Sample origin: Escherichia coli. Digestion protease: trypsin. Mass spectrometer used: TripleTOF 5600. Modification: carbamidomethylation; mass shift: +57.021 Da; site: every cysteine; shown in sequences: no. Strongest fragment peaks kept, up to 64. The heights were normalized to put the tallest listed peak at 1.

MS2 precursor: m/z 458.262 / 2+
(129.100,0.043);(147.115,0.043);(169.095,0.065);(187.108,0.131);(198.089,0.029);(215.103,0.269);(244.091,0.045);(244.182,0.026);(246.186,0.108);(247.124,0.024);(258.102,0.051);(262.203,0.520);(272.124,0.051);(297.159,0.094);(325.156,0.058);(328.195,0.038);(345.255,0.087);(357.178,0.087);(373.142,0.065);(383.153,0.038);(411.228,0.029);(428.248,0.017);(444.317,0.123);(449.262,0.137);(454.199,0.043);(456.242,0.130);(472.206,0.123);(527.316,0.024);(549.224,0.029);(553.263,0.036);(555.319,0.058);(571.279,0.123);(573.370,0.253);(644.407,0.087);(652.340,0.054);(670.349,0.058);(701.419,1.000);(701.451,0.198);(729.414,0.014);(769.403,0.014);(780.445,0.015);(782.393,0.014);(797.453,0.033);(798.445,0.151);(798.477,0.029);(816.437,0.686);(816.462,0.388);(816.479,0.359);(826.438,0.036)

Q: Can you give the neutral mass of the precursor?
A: 914.509 Da, from (m/z − 1.00728) × 2.

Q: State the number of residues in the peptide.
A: The peptide is 9 residues long.

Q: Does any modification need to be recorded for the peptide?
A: No.

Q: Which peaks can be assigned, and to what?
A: y1 +K 147.12 | y2 +V 246.19 | y3 +V 345.26 | y4 +V 444.32 | y5 +E 573.37 | y6 +A 644.41 | y7 +G 701.42 | y8 +D 816.44 | b2 +VD 215.10 | b3 +G 272.12 | b5 +AE 472.21 | b6 +V 571.28 | b7 +V 670.35 | b8 +V 769.40 | y8-H2O 798.45 | b4-H2O 325.16 | b5-H2O 454.20 | b6-H2O 553.26 | b7-H2O 652.34 | a2 187.11 | prec-H2O^2 449.26 | internal-GAEV 357.18 | internal-DGAE 373.14

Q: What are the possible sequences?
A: {"VDGAEVVVK": 0.99}

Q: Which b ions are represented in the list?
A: b2, b3, b5, b6, b7 and b8.